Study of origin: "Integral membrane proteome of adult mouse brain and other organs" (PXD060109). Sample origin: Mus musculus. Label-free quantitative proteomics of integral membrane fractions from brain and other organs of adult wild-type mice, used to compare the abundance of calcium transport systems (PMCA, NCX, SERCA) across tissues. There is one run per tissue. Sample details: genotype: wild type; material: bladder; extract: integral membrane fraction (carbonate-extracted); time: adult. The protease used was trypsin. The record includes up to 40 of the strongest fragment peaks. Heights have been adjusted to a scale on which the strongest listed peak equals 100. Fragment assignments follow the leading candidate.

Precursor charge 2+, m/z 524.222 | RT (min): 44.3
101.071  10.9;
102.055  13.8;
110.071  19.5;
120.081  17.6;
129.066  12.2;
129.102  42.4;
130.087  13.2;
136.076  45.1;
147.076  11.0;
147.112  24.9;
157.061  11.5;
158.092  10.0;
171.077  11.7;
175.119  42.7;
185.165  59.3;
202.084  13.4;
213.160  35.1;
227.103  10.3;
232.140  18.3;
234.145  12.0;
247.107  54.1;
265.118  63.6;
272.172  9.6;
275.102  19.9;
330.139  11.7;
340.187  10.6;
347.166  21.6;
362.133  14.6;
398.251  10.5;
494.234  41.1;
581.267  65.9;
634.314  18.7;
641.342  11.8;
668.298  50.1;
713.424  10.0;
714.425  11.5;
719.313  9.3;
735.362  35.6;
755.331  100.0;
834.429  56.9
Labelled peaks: 755.33 [y6], 581.27 [y4], 265.12 [a2], 668.30 [y5], 136.08 [Y immonium], 175.12 [y1], 494.23 [y3], 347.17 [y2], 275.10 [b2-18], 120.08 [F immonium], 362.13 [b3-18], 102.06 [a1], 330.14 [y2-17], 158.09 [y1-17]
Assignment: EYSSSFD(cam)R
Confidence in the match: likely, 75%
Not ruled out: anything else - unlikely, 25%